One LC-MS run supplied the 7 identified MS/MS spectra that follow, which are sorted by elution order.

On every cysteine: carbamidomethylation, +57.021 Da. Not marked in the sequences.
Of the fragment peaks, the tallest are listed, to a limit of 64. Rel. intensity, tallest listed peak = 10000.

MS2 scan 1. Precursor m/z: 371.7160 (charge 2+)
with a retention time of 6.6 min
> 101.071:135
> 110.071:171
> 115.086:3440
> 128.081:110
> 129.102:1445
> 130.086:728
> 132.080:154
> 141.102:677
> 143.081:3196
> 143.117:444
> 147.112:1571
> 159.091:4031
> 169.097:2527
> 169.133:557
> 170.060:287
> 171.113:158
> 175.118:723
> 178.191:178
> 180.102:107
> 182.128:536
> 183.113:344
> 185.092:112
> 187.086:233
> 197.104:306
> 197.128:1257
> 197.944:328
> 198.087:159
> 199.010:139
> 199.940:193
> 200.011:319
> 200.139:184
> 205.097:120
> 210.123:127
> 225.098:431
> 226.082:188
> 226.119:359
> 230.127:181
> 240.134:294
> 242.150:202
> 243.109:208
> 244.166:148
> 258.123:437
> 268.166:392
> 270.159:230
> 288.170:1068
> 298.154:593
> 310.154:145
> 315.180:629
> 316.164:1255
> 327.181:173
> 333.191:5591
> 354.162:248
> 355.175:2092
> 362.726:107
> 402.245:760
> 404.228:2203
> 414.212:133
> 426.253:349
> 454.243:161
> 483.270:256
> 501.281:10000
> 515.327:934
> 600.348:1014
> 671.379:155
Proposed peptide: AAVPAWK
Reliability: 99%
Fragment assignments: 147.112 [y1+], 333.191 [y2+], 404.228 [y3+], 501.281 [y4+], 600.348 [y5+], 671.379 [y6+], 143.081 [b2+], 242.150 [b3+], 129.102 [y1-H2O+], 130.086 [y1-NH3+], 315.180 [y2-H2O+], 316.164 [y2-NH3+], 483.270 [y4-H2O+], 115.086 [a2+], 141.102 [int(PA-CO)], 143.117 [int(AV-CO)], 169.097 [int(PA)], 169.133 [int(VP-CO)], 171.113 [int(AV)], 197.128 [int(VP)], 230.127 [int(AW-CO)], 258.123 [int(AW)], 268.166 [int(AVP)], 355.175 [int(PAW)], 454.243 [int(VPAW)], 159.091 [W immonium]

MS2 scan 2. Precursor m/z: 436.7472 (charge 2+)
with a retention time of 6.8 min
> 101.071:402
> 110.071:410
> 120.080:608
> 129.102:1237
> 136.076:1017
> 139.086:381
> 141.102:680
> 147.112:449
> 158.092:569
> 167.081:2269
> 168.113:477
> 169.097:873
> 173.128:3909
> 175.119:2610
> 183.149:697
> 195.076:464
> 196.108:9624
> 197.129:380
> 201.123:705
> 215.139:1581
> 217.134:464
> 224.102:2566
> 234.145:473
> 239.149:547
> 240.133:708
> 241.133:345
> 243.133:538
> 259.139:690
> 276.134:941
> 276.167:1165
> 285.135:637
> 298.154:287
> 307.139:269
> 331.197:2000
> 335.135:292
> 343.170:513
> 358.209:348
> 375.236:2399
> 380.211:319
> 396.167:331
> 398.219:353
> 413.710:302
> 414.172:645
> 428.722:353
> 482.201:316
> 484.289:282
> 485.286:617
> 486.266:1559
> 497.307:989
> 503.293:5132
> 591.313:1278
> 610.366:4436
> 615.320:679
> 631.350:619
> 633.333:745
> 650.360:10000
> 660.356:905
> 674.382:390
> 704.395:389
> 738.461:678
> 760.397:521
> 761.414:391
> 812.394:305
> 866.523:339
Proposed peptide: APLPYPSK
Reliability: 90%
Fragment assignments: 147.112 [y1+], 234.145 [y2+], 331.197 [y3+], 591.313 [y5+], 704.395 [y6+], 169.097 [b2+], 129.102 [y1-H2O+], 141.102 [a2+], 136.076 [Y immonium]

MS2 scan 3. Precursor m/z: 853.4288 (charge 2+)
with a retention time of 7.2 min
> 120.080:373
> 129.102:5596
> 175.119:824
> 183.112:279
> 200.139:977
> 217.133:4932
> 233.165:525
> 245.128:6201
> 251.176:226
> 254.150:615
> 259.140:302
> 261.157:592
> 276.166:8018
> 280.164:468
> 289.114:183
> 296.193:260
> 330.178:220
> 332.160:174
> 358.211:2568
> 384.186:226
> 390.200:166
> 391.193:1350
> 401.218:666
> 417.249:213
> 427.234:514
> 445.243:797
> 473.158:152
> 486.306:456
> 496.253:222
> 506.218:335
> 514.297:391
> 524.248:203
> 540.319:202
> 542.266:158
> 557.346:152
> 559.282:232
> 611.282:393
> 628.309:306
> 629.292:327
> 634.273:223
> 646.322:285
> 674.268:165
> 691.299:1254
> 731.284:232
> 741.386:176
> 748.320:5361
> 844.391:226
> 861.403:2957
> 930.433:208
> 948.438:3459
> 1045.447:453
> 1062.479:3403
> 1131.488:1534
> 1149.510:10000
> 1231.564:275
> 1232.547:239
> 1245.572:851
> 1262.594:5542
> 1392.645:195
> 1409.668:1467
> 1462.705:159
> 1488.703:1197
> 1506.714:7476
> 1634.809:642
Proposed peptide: AKPFLSNSLGGQDDTR
Reliability: 99%
Fragment assignments: 175.119 [y1+], 276.166 [y2+], 391.193 [y3+], 506.218 [y4+], 634.273 [y5+], 691.299 [y6+], 748.320 [y7+], 861.403 [y8+], 948.438 [y9+], 1062.479 [y10+], 1149.510 [y11+], 1262.594 [y12+], 1409.668 [y13+], 1506.714 [y14+], 1634.809 [y15+], 200.139 [b2+], 557.346 [b5+], 259.140 [y2-NH3+], 674.268 [y6-NH3+], 930.433 [y9-H2O+], 1045.447 [y10-NH3+], 1245.572 [y12-NH3+], 1392.645 [y13-NH3+], 1488.703 [y14-H2O+], 183.112 [b2-NH3+], 280.164 [b3-NH3+], 427.234 [b4-NH3+], 540.319 [b5-NH3+], 741.386 [b7-NH3+], 217.133 [int(PF-CO)], 233.165 [int(FL-CO)], 245.128 [int(PF)], 261.157 [int(FL)], 289.114 [int(SNS)], 358.211 [int(PFL)], 445.243 [int(PFLS)], 486.306 [int(KPFL)], 559.282 [int(PFLSN)], 646.322 [int(PFLSNS)], 120.080 [F immonium]

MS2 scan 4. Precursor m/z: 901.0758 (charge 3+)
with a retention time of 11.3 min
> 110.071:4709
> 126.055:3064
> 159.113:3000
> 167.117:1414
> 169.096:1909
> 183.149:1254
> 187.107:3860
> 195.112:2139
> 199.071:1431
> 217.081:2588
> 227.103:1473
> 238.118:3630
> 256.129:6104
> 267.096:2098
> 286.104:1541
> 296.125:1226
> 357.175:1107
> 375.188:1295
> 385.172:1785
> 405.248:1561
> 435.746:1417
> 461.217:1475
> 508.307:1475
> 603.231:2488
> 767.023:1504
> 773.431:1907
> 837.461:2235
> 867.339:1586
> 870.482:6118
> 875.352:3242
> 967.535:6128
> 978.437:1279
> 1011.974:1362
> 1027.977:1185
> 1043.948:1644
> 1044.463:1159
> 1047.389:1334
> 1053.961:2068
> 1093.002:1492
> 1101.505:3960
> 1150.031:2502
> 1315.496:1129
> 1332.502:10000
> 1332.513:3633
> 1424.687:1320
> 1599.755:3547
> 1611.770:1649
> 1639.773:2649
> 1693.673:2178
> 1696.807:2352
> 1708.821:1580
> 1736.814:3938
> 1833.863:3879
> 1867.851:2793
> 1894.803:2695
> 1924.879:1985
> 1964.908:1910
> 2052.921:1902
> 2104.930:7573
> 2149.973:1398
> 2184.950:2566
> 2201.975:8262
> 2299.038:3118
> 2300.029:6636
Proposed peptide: VSSEPPPLSLAGPHPGMGDASNHMGQM
Reliability: 90%
Fragment assignments: 603.231 [y5+], 875.352 [y8+], 1047.389 [y10+], 1332.513 [y13+], 1894.803 [y19+], 2104.930 [y21+], 2201.975 [y22+], 1101.505 [y22++], 2299.038 [y23+], 1150.031 [y23++], 187.107 [b2+], 1315.496 [y13-NH3+], 1043.948 [y21-H2O++], 1044.463 [y21-NH3++], 2184.950 [y22-NH3+], 1093.002 [y22-NH3++], 169.096 [b2-H2O+], 256.129 [b3-H2O+], 385.172 [b4-H2O+], 159.113 [a2+], 405.248 [int(PPPL)], 110.071 [H immonium], 2300.029 [y23+ iso1]

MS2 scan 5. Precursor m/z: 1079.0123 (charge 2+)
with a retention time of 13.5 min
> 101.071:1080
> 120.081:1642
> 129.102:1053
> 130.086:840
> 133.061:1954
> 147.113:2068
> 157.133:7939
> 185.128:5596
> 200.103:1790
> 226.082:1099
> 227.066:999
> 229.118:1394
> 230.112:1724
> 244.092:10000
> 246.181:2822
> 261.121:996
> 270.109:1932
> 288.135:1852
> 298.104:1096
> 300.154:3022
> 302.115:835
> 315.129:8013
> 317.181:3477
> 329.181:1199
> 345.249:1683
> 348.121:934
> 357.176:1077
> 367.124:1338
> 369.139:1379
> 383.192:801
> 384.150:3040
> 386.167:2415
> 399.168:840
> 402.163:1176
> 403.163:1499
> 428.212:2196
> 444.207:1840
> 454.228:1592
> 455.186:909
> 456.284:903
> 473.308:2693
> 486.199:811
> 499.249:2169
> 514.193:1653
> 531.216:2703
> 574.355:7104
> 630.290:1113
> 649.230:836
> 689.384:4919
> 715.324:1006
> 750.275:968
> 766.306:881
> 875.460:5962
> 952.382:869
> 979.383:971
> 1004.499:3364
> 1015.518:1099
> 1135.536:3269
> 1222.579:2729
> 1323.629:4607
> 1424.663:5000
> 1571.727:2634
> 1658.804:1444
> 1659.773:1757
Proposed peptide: AIDQASFTTSMEWDTQVVK
Reliability: 99%
Fragment assignments: 147.113 [y1+], 246.181 [y2+], 345.249 [y3+], 473.308 [y4+], 574.355 [y5+], 689.384 [y6+], 875.460 [y7+], 1004.499 [y8+], 1135.536 [y9+], 1222.579 [y10+], 1323.629 [y11+], 1424.663 [y12+], 1571.727 [y13+], 185.128 [b2+], 300.154 [b3+], 428.212 [b4+], 499.249 [b5+], 129.102 [y1-H2O+], 130.086 [y1-NH3+], 456.284 [y4-NH3+], 157.133 [a2+], 200.103 [int(QA)], 229.118 [int(ID)], 230.112 [int(TQ)], 244.092 [int(DQ)], 302.115 [int(WD)], 315.129 [int(DQA)], 329.181 [int(TQV)], 348.121 [int(SME)], 357.176 [int(IDQ)], 402.163 [int(DQAS)], 403.163 [int(WDT)], 444.207 [int(DTQV)], 531.216 [int(WDTQ)], 101.071 [Q immonium], 120.081 [F immonium]

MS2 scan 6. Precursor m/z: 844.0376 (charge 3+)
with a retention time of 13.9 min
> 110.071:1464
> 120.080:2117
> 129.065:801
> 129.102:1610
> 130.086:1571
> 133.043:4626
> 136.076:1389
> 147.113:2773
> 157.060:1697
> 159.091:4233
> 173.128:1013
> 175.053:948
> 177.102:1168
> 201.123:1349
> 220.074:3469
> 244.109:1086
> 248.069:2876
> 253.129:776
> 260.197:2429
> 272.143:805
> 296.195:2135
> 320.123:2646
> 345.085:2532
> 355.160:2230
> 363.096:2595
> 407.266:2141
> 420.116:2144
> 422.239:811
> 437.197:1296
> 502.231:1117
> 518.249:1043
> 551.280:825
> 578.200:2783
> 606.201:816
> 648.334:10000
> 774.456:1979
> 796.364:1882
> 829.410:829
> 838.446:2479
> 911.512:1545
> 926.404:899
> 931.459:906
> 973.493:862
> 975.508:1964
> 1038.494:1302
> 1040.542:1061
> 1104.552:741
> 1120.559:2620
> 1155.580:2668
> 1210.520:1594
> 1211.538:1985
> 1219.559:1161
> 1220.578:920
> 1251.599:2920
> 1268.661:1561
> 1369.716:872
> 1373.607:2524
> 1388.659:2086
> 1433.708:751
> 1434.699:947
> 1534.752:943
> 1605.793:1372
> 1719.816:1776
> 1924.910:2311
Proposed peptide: CSDGWGFDATTLDEHGNM[+15.9949]LFLK
Reliability: 99%
Fragment assignments: 147.113 [y1+], 260.197 [y2+], 407.266 [y3+], 838.446 [y7+], 975.508 [y8+], 1104.552 [y9+], 1433.708 [y12+], 1534.752 [y13+], 1605.793 [y14+], 1924.910 [y17+], 248.069 [b2+], 363.096 [b3+], 420.116 [b4+], 606.201 [b5+], 129.102 [y1-H2O+], 130.086 [y1-NH3+], 911.512 [y8-CH4SO+], 1155.580 [y10-CH4SO+], 1268.661 [y11-CH4SO+], 1369.716 [y12-CH4SO+], 345.085 [b3-H2O+], 133.043 [a1+], 220.074 [a2+], 578.200 [a5+], 320.123 [int(GFD)], 110.071 [H immonium], 120.080 [F immonium], 159.091 [W immonium], 1434.699 [y12+ iso1]

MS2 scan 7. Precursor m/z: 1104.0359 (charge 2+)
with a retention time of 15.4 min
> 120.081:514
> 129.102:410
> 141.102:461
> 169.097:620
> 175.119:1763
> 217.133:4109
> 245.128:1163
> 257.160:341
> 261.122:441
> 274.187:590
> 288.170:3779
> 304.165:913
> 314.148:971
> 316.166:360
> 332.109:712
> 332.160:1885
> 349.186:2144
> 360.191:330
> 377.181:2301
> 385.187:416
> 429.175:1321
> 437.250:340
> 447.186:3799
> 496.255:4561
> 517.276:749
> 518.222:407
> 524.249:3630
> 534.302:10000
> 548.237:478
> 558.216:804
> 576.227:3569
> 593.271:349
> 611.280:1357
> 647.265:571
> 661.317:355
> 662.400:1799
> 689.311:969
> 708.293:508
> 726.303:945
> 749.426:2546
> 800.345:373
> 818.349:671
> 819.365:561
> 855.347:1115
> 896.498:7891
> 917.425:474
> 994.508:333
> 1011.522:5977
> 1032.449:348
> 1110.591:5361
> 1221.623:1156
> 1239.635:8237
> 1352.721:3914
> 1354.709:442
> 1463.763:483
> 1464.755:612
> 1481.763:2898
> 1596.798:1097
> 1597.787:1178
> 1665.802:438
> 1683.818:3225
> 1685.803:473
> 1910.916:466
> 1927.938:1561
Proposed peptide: [-17.0265]-QPAPFSDEIEVDFSKPYVR
Reliability: 99%
Fragment assignments: 175.119 [y1+], 274.187 [y2+], 437.250 [y3+], 534.302 [y4+], 662.400 [y5+], 749.426 [y6+], 896.498 [y7+], 1011.522 [y8+], 1110.591 [y9+], 1239.635 [y10+], 1352.721 [y11+], 1481.763 [y12+], 1596.798 [y13+], 1683.818 [y14+], 1927.938 [y16+], 377.181 [b4+], 524.249 [b5+], 611.280 [b6+], 726.303 [b7+], 855.347 [b8+], 257.160 [y2-NH3+], 517.276 [y4-NH3+], 1221.623 [y10-H2O+], 1665.802 [y14-H2O+], 1910.916 [y16-NH3+], 593.271 [b6-H2O+], 708.293 [b7-H2O+], 349.186 [a4+], 496.255 [a5+], 141.102 [int(PA-CO)], 169.097 [int(PA)], 217.133 [int(PF-CO)], 245.128 [int(PF)], 261.122 [int(PY)], 314.148 [int(PFS-H2O)], 316.166 [int(APF)], 332.109 [int(SDE)], 332.160 [int(PFS)], 360.191 [int(PYV)], 447.186 [int(PFSD)], 576.227 [int(PFSDE)], 689.311 [int(PFSDEI)], 120.081 [F immonium]

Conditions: Peptides were produced with trypsin as the protease. Measured on Orbitrap Fusion Lumos.